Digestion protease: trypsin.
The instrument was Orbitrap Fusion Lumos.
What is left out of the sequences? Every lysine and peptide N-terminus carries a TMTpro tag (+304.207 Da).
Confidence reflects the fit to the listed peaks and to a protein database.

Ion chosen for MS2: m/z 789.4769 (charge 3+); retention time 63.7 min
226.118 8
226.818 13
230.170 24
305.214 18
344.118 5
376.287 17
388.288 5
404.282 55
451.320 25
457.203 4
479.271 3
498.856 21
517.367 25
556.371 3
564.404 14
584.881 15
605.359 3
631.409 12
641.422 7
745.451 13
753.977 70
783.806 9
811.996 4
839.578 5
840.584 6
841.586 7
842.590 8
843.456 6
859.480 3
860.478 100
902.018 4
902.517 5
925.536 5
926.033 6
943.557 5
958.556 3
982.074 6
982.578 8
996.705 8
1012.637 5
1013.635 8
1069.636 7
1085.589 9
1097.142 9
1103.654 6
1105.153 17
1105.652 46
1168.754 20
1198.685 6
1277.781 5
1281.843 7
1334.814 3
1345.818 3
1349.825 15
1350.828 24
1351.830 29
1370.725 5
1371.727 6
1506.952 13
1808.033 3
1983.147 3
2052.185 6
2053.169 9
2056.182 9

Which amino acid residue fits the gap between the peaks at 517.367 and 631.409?
Gap: 114.042 | Match: asparagine (N) | Residue mass: 114.043

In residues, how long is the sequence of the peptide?
13 residues.

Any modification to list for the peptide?
The answer is no.

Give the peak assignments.
451.320 y1 +K | 564.404 y2 +L | 996.705 y3 +K | 498.856 y3++ | 556.371 y4++ +D | 1168.754 y5 +G | 584.881 y5++ | 1281.843 y6 +I | 641.422 y6++ | 1506.952 y8 +PQ | 753.977 y8++ | 925.536 y11++ +NND | 982.074 y12++ +I | 404.282 b1 +V | 517.367 b2 +I | 631.409 b3 +N | 745.451 b4 +N | 860.478 b5 +D | 1085.589 b7 +PQ | 1198.685 b8 +I | 1370.725 b10 +GD | 902.018 b11++ +K | 958.556 b12++ +L | 843.456 b5-NH3 | 376.287 a1 | 783.806 precursor-NH3+++ | 226.118 int(PQ) | 344.118 int(NND) | 457.203 int(INND) | 605.359 int(GDK) | 943.557 int(PQIGDK) | 305.214 intact tag | 902.517 b11++ isotope | 926.033 y11++ isotope | 982.578 y12++ isotope | 1371.727 b10 isotope

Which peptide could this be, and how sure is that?
VINNDPQIGDKLK
Confidence in the match: 99%

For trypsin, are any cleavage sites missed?
Yes; the enzyme missed 1, after K11.